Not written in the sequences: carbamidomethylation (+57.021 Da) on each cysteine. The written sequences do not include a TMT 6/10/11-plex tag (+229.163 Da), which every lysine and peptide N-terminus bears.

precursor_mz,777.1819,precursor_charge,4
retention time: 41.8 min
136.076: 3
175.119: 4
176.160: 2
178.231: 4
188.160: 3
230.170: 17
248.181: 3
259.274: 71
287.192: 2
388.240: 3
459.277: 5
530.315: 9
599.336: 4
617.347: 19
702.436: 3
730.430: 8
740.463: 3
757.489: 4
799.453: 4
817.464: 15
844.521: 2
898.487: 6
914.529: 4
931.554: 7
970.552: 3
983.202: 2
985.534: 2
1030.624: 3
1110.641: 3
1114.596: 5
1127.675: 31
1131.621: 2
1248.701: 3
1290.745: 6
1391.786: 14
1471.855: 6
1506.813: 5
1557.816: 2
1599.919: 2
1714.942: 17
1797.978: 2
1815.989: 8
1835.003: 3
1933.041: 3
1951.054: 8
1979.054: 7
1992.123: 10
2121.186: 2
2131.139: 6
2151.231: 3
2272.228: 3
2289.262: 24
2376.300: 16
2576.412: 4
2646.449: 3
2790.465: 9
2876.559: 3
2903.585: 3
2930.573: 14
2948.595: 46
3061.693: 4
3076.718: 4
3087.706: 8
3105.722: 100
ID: GTAASISPAEKQDTYPVSSPQKR - 99%
Modified residues: only the fixed ones
Monoisotopic mass: 3104.7075 Da
Precursor error: -2.9 ppm
Explained intensity: 65%
Backbone bonds with an ion: 19 of 22
Protein's organism: Bacillus subtilis
Ions assigned:
immonium Y: 136.076
y1: 175.119
intact tag: 230.170
b1: 287.192
b2: 388.240
b3: 459.277
b4: 530.315
b5-H2O: 599.336
b5: 617.347
a6: 702.436
b6: 730.430
y4-NH3: 740.463
y4: 757.489
b7-H2O: 799.453
b7: 817.464
y5: 844.521
int PAEKQD: 898.487
y6: 931.554
y7: 1030.624
y8-NH3: 1110.641
b10: 1114.596
y8: 1127.675
y9: 1290.745
y10: 1391.786
b11: 1471.855
y11: 1506.813
b12: 1599.919
b13: 1714.942
b14-H2O: 1797.978
b14: 1815.989
a15: 1951.054
b15: 1979.054
y13: 1992.123
y14: 2121.186
y16-NH3: 2272.228
y16: 2289.262
y17: 2376.300
y19: 2576.412
parent: 3105.722

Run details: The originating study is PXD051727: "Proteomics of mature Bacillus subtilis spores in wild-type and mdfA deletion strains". Sample source (organism): Bacillus subtilis PY79. Sample conditions: strain: PY79; material: mature spores; extract: high pH reversed-phase peptide fraction; fraction: 5. Digest: trypsin. MS used: Orbitrap Fusion.